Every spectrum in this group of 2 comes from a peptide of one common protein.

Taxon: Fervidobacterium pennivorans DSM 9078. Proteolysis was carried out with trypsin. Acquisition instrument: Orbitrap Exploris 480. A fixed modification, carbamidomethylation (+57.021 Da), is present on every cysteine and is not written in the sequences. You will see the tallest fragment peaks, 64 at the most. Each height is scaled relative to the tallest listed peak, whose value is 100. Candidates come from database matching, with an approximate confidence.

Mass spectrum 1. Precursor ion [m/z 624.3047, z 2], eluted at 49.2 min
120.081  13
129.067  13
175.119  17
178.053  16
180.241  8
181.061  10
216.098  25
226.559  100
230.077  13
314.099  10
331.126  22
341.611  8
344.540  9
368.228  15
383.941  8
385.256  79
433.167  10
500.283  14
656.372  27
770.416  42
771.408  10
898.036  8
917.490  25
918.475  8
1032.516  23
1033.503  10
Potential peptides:
1. TNDFNGVDPIR - 99%
Fragment ions:
175.12	y1+ +R
385.26	y3+ +PI
500.28	y4+ +D
656.37	y6+ +GV
770.42	y7+ +N
917.49	y8+ +F
1032.52	y9+ +D
216.10	b2+ +TN
331.13	b3+ +D
368.23	y3-NH3+
314.10	b3-NH3+
230.08	internal-ND
120.08	imm(F)

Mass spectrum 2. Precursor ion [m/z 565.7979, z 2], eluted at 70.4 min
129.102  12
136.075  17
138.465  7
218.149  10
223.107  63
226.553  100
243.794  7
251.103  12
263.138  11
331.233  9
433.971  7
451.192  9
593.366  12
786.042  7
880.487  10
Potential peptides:
1. SYTWYVLAK - 99%
Fragment ions:
218.15	y2+ +AK
331.23	y3+ +L
593.37	y5+ +YV
880.49	y7+ +TW
251.10	b2+ +SY
129.10	y1-H2O+
223.11	a2+
263.14	internal-YV
136.08	imm(Y)

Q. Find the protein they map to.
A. Fibronectin type III domain-containing protein (Ferpe_0089, H9U9Q8).

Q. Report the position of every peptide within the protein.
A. SYTWYVLAK (398-406), TNDFNGVDPIR (681-691).

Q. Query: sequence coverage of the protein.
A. Of the 733 residues in the protein, the peptides cover 20, or 3%.